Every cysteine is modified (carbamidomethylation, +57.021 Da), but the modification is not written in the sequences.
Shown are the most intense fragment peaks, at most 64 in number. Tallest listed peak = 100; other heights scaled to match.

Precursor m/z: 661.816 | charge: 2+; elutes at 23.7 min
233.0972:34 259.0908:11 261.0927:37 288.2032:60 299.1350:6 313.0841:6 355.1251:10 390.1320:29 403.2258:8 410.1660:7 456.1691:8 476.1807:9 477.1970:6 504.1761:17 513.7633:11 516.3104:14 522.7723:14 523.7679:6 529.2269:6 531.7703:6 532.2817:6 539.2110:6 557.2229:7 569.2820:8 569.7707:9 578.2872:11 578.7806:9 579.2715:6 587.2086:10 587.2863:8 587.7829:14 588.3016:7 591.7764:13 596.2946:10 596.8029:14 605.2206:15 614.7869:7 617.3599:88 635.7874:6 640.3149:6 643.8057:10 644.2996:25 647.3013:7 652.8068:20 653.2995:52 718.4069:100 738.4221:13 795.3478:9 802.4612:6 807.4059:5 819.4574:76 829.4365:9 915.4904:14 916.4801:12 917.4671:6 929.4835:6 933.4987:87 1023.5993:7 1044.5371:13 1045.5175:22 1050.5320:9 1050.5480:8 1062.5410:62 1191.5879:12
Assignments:
  288.2032 y2
  403.2258 y3
  516.3104 y4
  617.3599 y5
  718.4069 y6
  819.4574 y7
  933.4987 y8
  1062.5410 y9
  531.7703 y9^2
  1191.5879 y10
  596.2946 y10^2
  261.0927 b2
  390.1320 b3
  504.1761 b4
  605.2206 b5
  915.4904 y8-H2O
  916.4801 y8-NH3
  1044.5371 y9-H2O
  1045.5175 y9-NH3
  522.7723 y9-H2O^2
  587.2863 y10-H2O^2
  587.7829 y10-NH3^2
  587.2086 b5-H2O
  233.0972 a2
  476.1807 a4
  652.8068 p-H2O^2
  653.2995 p-NH3^2
  259.0908 internal EE
ID: MEENTTTLDIR
Confidence: 99%
PTMs: none | Molecular formula: C53H91N15O22S | Explained intensity: 74% | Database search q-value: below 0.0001 | Order not shown by the fragments: I10-R11

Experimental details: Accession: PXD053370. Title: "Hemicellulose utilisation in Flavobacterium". Species sampled: Flavobacterium sp. F52. Whole-cell proteomics of Flavobacterium strains grown on xyloglucan versus glucose as sole carbon source to identify the machinery for xyloglucan utilisation. Triplicate cultures were compared by label-free quantification, revealing an induced polysaccharide utilisation locus (XyGUL). Digest: trypsin. The mass spectrometer was Orbitrap Fusion.